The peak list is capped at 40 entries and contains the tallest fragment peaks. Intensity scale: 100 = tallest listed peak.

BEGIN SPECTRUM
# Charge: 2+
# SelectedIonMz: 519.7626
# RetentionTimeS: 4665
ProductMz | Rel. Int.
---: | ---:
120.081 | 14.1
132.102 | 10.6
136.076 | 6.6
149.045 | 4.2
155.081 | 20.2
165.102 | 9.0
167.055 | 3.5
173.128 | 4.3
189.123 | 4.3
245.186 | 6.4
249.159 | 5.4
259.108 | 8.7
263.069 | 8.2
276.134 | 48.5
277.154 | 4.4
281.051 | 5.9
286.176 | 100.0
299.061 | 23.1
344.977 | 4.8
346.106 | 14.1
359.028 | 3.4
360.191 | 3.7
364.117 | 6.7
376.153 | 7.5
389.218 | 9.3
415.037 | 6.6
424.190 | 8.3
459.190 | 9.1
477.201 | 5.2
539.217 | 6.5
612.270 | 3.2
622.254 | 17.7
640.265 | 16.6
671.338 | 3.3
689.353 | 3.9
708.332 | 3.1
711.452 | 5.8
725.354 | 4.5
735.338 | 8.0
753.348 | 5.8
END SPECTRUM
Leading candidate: YIM[+15.9949]DTLPGL (0.99)
Elemental formula: C47H75N9O15S
Mass error: +0.3 ppm
Share of listed intensity explained: 61%
Backbone bonds with an ion: 7 of 8
From protein: Coagulation factor VIII (F8, P00451)
Measured neutral mass: 1037.511 Da
Order taken from the database: Y1-I2
Ion assignments: 286.176 is y3, 155.081 is int PG, 622.254 is b5-H2O, 640.265 is b5, 346.106 is int M[+15.9949]DT-H2O, 132.102 is y1, 424.190 is b3, 263.069 is int M[+15.9949]D, 735.338 is b6-H2O, 376.153 is int IM[+15.9949]D, 364.117 is int M[+15.9949]DT, 136.076 is imm. Y, 539.217 is b4, 753.348 is b6, 249.159 is a2, 477.201 is int IM[+15.9949]DT, 725.354 is a6, 277.154 is b2, 189.123 is y2, 689.353 is b6-CH4SO, 360.191 is b3-CH4SO, 612.270 is a5

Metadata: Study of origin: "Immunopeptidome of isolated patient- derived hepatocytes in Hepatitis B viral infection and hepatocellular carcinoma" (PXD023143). Organism: Homo sapiens. Recorded for this sample: extract: HLA-I bound peptides (immunoprecipitation). Enzyme: none (no digestion step). Instrument and fragmentation method: Orbitrap Fusion Lumos, HCD.